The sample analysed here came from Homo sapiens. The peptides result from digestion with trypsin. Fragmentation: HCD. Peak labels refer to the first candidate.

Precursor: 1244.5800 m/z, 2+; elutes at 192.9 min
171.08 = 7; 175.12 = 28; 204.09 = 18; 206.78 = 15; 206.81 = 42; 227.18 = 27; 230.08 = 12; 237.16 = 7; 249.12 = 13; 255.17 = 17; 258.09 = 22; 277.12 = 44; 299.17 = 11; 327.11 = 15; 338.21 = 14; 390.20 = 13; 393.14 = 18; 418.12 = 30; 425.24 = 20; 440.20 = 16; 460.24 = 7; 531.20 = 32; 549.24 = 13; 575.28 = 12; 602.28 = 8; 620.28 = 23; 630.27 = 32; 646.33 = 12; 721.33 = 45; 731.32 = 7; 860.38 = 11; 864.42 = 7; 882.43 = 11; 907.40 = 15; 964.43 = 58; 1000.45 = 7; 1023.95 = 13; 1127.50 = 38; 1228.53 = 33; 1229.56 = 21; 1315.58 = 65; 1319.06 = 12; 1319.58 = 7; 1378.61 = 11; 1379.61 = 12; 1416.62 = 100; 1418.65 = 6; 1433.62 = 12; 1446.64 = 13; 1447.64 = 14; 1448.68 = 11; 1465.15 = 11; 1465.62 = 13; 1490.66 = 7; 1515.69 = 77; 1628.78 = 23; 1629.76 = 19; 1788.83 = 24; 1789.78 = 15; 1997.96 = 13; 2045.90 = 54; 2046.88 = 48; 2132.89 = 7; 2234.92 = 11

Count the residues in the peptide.
21 residues long.

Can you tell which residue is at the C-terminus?
Arginine [R].

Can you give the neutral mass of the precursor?
That works out to 2487.145 Da: (m/z − 1.00728) × 2.

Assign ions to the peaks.
175.12 -> y1 | 549.24 -> y4 | 620.28 -> y5 | 721.33 -> y6 | 907.40 -> y7 | 964.43 -> y8 | 1127.50 -> y9 | 1228.53 -> y10 | 1315.58 -> y11 | 1416.62 -> y12 | 1515.69 -> y13 | 1628.78 -> y14 | 1788.83 -> y15 | 2045.90 -> y17 | 2132.89 -> y18 | 255.17 -> b2 | 860.38 -> b7 | 602.28 -> y5-18 | 237.16 -> b2-18 | 338.21 -> b3-18 | 425.24 -> b4-18 | 227.18 -> a2 | 258.09 -> int. PC(+57.02) | 418.12 -> int. PC(+57.02)C(+57.02) | 531.20 -> int. PC(+57.02)C(+57.02)I | 630.27 -> int. PC(+57.02)C(+57.02)IV | 731.32 -> int. PC(+57.02)C(+57.02)IVT

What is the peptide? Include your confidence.
(+42.01)-LVTSPC(+57.02)C(+57.02)IVTSTYGWTANMER (99%)